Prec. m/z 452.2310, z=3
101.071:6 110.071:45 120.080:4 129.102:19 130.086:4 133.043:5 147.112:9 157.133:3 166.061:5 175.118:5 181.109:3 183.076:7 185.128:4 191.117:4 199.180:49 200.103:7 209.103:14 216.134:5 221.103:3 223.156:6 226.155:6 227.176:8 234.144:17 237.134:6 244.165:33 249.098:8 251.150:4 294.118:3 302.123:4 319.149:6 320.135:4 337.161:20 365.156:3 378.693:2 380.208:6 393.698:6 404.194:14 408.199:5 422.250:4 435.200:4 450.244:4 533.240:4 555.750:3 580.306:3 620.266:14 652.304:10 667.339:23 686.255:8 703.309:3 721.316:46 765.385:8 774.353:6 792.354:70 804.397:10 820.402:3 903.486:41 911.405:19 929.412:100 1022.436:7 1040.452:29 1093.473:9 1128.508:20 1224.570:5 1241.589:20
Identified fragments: 929.412: y8, 792.354: y7, 199.180: a2, 721.316: y6, 110.071: H immonium, 244.165: y2, 1040.452: y9-NH3, 1128.508: y10, 337.161: internal AQH, 1241.589: y11, 129.102: y1-H2O, 911.405: y8-H2O, 404.194: y3, 620.266: y5, 209.103: internal HA, 147.112: y1, 227.176: b2, 200.103: internal AQ, 226.155: y2-H2O, 101.071: Q immonium, 408.199: internal AQHA, 1224.570: y11-NH3, 133.043: C(cam) immonium, 130.086: y1-NH3, 533.240: y4, 302.123: y5-NH3^2, 450.244: internal LAQH, 185.128: internal LA, 181.109: internal HA-CO, 157.133: internal LA-CO, 703.309: y6-H2O, 555.750: y10-H2O^2
Best candidate: LLAQHATSEC[Carbamidomethyl]PK
Match confidence: 99%
PTMs: carbamidomethylation on C10 | Molecular formula: C57H95N17O19S | Bonds covered: 10 of 11 | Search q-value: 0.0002 | Neutral mass: 1353.671 Da

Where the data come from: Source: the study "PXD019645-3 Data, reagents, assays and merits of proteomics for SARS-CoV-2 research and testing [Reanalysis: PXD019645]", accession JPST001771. Sample details: material: cells. Proteins were digested with trypsin. Mass spectrometer used: Orbitrap Fusion Lumos.